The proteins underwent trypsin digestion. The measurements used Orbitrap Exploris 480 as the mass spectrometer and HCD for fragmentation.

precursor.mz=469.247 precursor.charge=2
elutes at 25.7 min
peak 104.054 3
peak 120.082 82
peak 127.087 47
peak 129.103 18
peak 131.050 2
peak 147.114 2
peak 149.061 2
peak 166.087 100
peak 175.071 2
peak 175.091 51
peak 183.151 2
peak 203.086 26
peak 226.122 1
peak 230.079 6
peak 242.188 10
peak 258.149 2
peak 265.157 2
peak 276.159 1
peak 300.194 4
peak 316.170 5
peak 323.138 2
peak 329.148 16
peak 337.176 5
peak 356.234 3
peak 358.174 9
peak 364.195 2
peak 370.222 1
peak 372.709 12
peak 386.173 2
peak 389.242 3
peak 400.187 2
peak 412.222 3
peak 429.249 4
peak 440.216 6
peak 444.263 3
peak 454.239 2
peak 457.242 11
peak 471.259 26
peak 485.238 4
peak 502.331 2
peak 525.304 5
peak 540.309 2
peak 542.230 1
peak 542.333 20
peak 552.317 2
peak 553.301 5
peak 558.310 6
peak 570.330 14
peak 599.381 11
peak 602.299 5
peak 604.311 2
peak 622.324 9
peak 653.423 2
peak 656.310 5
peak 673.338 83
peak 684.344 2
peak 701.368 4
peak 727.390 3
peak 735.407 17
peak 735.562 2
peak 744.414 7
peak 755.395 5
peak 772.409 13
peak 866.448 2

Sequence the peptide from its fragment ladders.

The precursor has m/z 469.247 and charge 2+, which gives a neutral mass of 936.479 Da.

y-ion ladder, read starting at the C-terminus, from H2O plus a proton (19.018):
y1 166.087: +147.069 = F
y2 265.157: +99.070 = V
y? 622.324: +357.167 = a stretch of undetermined residues
y? 735.407: +113.083 = L/I
y? 866.448: +131.041 = M
MH+ minus the last y ion: 71.04 = A

b ions, from the N-terminus, starting at a proton (1.007):
b2 203.086: +202.079 = possibly A + M, or C + V, or D + S, or T + T
b3 316.170: +113.084 = L/I
b4 444.263: +128.093 = K
b5 558.310: +114.047 = N
b6 673.338: +115.028 = D
b7 772.409: +99.071 = V
Last b ion to MH+ minus water: 147.07 = F

The matching sequence is AMLKNDVF, which has a calculated mass of 936.474 Da. The mass differences alone cannot distinguish L from I.

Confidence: 0.99
Peaks accounted for:
166.087,y1 +F
265.157,y2 +V
622.324,y5 +KND
735.407,y6 +L
866.448,y7 +M
203.086,b2 +AM
316.170,b3 +L
444.263,b4 +K
558.310,b5 +N
673.338,b6 +D
337.176,b6 2+
772.409,b7 +V
604.311,y5-H2O
656.310,b6-NH3
175.091,a2
744.414,a7
230.079,int. ND
242.188,int. LK
329.148,int. NDV
356.234,int. LKN
358.174,int. KND
457.242,int. KNDV
471.259,int. LKND
104.054,M immonium
120.082,F immonium